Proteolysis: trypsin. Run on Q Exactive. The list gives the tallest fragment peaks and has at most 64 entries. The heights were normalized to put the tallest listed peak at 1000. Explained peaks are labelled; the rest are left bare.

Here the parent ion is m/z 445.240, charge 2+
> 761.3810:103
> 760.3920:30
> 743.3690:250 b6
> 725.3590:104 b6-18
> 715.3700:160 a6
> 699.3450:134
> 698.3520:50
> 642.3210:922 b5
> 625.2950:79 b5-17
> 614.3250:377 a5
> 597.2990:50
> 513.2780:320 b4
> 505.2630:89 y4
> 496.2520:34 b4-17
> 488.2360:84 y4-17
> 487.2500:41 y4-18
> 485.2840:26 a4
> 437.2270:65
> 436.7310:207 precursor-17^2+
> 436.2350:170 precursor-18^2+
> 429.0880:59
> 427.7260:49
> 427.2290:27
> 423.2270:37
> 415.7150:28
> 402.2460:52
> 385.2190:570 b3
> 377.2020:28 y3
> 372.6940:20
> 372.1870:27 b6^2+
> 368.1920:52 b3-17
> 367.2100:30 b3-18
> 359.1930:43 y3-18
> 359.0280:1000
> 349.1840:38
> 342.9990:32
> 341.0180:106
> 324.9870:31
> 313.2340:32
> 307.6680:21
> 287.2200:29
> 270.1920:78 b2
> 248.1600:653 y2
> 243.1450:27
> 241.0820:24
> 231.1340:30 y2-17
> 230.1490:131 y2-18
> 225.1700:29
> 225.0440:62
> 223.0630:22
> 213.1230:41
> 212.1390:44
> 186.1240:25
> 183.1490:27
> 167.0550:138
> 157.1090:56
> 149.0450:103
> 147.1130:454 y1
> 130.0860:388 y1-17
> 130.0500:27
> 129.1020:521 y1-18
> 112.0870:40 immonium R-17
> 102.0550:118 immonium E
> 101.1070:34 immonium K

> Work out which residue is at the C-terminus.
Lysine (K).

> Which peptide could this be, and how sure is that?
RLDQETK, 0.99

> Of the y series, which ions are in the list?
y1, y2, y3 and y4.

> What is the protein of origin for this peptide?
Co-chaperonin GroES (groES, A0AAW9CYN9, Burkholderia thailandensis), residues 14 to 20.

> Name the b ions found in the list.
b2, b3, b4, b5 and b6.